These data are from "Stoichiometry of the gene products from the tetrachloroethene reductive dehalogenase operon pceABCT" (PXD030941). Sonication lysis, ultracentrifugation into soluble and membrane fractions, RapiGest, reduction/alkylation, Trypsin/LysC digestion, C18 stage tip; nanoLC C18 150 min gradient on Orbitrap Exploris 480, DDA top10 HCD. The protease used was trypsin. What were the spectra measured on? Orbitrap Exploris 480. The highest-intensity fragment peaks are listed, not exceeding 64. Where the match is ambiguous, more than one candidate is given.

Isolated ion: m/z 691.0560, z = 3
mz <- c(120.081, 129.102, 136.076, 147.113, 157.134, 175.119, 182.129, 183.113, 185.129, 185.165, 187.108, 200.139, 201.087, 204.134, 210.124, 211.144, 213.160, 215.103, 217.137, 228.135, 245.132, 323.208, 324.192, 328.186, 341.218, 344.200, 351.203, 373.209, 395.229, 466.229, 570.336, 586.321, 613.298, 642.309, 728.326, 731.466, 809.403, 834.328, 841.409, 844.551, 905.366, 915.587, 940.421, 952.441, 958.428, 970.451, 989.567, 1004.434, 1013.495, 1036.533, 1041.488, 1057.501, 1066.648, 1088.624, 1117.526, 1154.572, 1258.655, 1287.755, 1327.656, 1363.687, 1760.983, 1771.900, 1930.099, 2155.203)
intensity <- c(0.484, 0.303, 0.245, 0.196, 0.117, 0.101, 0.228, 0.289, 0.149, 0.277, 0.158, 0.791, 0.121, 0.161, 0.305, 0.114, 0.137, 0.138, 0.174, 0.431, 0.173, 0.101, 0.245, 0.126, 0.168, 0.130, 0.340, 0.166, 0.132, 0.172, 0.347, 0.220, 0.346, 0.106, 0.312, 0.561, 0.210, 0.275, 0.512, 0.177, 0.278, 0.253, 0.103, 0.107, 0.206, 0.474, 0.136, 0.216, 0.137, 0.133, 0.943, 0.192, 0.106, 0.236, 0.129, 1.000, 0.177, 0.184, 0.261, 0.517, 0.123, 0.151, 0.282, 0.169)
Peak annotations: 147.113 y1, 731.466 y7, 844.551 y8, 915.587 y9, 213.160 b2, 328.186 b3, 958.428 b9, 1057.501 b10, 129.102 y1-18, 940.421 b9-18, 185.165 a2
Interpretation: VIDDLEGSEVVALGTTVILK
Match probability: 90%
Modifications: none | Elemental formula: C92H159N21O32 | Error: +0.1 ppm | Intensity explained: 16% | Precursor neutral mass: 2070.146 Da | Residues the ladder does not order: V1-I2, D4-E9, G14-L19
Likely also present: QVIAELDFDFGK (2+), giving 204.134 y2, 228.135 b2, 341.218 b3, 351.203 y3, 466.229 y4, 613.298 y5, 728.326 y6, 841.409 y7, 970.451 y8, 1041.488 y9, 1154.572 y10